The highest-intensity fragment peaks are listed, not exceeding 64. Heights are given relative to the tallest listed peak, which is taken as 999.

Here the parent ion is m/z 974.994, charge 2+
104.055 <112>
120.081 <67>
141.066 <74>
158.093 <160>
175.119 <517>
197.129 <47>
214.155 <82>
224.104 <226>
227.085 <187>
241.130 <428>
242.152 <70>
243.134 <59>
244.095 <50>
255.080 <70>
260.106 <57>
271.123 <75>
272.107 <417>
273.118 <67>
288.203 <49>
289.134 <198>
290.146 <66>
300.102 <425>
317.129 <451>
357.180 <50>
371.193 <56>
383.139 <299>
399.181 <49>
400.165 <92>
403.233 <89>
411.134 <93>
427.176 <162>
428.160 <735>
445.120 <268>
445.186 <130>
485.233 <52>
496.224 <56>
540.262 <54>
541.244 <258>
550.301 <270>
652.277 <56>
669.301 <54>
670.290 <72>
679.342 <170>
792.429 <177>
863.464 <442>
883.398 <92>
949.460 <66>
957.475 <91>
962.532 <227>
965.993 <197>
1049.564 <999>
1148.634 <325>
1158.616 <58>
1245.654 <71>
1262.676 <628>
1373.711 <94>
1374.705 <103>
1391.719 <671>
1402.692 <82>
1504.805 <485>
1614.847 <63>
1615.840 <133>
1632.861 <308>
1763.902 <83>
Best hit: QM[Carbamidomethyl]QLENVSVALEFLDR (prob. 55%)
Peak identities: y1+ at 175.119, y2+ at 290.146, y3+ at 403.233, y4+ at 550.301, y5+ at 679.342, y6+ at 792.429, y7+ at 863.464, y8+ at 962.532, y9+ at 1049.564, y10+ at 1148.634, y11+ at 1262.676, y12+ at 1391.719, y13+ at 1504.805, y14+ at 1632.861, b2+ at 317.129, b3+ at 445.186, y1-NH3+ at 158.093, y2-NH3+ at 273.118, y11-NH3+ at 1245.654, y12-H2O+ at 1373.711, y12-NH3+ at 1374.705, y14-H2O+ at 1614.847, y14-NH3+ at 1615.840, b2-NH3+ at 300.102, b3-H2O+ at 427.176, b3-NH3+ at 428.160, b4-H2O+ at 540.262, b4-NH3+ at 541.244, b5-H2O+ at 669.301, b5-NH3+ at 670.290, b7-NH3+ at 883.398, a2+ at 289.134, parent-H2O++ at 965.993, int. QL-CO at 214.155, int. QL at 242.152, int. LE at 243.134, int. EN at 244.095, int. LEN at 357.180, int. QLE at 371.193, int. QLEN at 485.233, imm M at 104.055, imm F at 120.081

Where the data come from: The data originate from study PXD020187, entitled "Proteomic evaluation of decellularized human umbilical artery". The material is from Homo sapiens. Sample details: material: umbilical artery; treatment: native (not decellularized). Cleaved with trypsin. The peptide ions were fragmented by HCD; the mass spectrometer was LTQ.